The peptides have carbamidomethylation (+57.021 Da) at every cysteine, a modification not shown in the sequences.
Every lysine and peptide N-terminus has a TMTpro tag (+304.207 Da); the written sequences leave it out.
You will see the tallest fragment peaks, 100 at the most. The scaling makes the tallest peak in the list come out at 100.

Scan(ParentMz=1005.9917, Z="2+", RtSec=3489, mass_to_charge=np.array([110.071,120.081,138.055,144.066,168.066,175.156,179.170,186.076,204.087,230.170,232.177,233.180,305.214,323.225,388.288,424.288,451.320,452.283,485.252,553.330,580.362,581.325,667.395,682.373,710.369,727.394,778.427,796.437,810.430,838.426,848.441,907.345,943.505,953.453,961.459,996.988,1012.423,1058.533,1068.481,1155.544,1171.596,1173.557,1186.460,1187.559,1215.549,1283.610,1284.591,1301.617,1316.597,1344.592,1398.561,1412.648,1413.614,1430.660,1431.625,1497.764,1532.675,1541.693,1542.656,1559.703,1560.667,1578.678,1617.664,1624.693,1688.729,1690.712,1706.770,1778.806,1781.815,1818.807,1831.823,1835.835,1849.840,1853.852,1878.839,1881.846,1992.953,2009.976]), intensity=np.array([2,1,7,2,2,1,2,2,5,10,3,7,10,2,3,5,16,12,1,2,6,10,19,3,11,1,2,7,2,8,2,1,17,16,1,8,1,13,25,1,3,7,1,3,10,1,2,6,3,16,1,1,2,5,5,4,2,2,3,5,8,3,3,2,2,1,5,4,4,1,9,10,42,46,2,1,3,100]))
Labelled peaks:
120.08	immonium F
305.21	cleaved tag
424.29	a1
451.32	y1
452.28	b1
553.33	a2
580.36	y2
581.33	b2
667.40	y3
682.37	a3
710.37	b3
778.43	y4-H2O
796.44	y4
810.43	a4
838.43	b4
943.51	y5
953.45	b5
996.99	p-H2O++
1058.53	y6
1068.48	b6
1155.54	y7-H2O
1173.56	y7
1187.56	a7
1215.55	b7
1283.61	y8-H2O
1284.59	y8-NH3
1301.62	y8
1316.60	a8
1344.59	b8
1412.65	y9-H2O
1413.61	b9-H2O
1430.66	y9
1431.63	b9
1532.68	a10
1541.69	y10-H2O
1542.66	b10-H2O
1559.70	y10
1560.67	b10
ID: FEEQDDFESEK
Match confidence: confident, 99%
Mods: only the fixed ones
Explained intensity: 48%
Bond coverage: 10 of 10
Neutral mass: 2009.969 Da

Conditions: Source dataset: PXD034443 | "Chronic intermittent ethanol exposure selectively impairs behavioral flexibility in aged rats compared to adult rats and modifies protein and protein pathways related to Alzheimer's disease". Biological source: Rattus norvegicus. The sample: material: hippocampus; time: aged (70 weeks old at start); tmt mix: ethanol gavage and water gavage rats; fraction: 9. Protein digestion was performed with trypsin. MS instrument: Q Exactive HF.